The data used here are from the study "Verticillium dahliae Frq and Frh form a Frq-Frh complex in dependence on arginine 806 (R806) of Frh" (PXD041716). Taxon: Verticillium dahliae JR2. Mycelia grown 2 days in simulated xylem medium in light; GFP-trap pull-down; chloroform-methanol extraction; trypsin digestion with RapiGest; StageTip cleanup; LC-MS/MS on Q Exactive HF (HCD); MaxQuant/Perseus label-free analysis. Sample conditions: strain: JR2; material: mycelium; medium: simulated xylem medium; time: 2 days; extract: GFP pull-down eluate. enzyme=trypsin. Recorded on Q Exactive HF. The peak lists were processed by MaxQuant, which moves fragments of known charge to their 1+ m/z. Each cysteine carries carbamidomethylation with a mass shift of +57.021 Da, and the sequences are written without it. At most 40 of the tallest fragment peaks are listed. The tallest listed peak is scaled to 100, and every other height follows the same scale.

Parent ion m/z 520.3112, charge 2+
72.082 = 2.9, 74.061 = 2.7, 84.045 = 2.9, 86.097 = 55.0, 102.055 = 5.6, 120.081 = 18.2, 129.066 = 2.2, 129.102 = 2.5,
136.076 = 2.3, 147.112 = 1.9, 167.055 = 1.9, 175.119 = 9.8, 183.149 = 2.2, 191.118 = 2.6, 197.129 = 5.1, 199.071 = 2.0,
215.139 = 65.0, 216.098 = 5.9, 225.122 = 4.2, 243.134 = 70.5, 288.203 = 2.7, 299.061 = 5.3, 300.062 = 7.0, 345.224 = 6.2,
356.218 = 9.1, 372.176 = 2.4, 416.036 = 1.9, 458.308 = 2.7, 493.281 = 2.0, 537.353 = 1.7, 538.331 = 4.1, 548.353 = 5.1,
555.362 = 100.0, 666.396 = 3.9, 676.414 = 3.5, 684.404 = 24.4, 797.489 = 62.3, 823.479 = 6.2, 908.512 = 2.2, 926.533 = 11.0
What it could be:
- LELEPLGIR [confident]
Modified residues: none; Elemental formula: C47H82N12O14; Precursor error: +0.5 ppm; Share of listed intensity explained: 84%; Bonds covered: 8 of 8; Precursor neutral mass: 1038.608 Da
Annotation:
72.082 = 2.9 [n/a], 74.061 = 2.7 [n/a], 84.045 = 2.9 [immonium E-H2O], 86.097 = 55.0 [immonium L/I], 102.055 = 5.6 [immonium E], 120.081 = 18.2 [n/a], 129.066 = 2.2 [n/a], 129.102 = 2.5 [n/a],
136.076 = 2.3 [n/a], 147.112 = 1.9 [n/a], 167.055 = 1.9 [n/a], 175.119 = 9.8 [y1], 183.149 = 2.2 [n/a], 191.118 = 2.6 [n/a], 197.129 = 5.1 [n/a], 199.071 = 2.0 [n/a],
215.139 = 65.0 [a2], 216.098 = 5.9 [n/a], 225.122 = 4.2 [b2-H2O], 243.134 = 70.5 [b2], 288.203 = 2.7 [y2], 299.061 = 5.3 [n/a], 300.062 = 7.0 [n/a], 345.224 = 6.2 [y3],
356.218 = 9.1 [b3], 372.176 = 2.4 [internal ELE], 416.036 = 1.9 [n/a], 458.308 = 2.7 [y4], 493.281 = 2.0 [n/a], 537.353 = 1.7 [n/a], 538.331 = 4.1 [y5-NH3], 548.353 = 5.1 [n/a],
555.362 = 100.0 [y5], 666.396 = 3.9 [y6-H2O], 676.414 = 3.5 [n/a], 684.404 = 24.4 [y6], 797.489 = 62.3 [y7], 823.479 = 6.2 [n/a], 908.512 = 2.2 [y8-H2O], 926.533 = 11.0 [y8]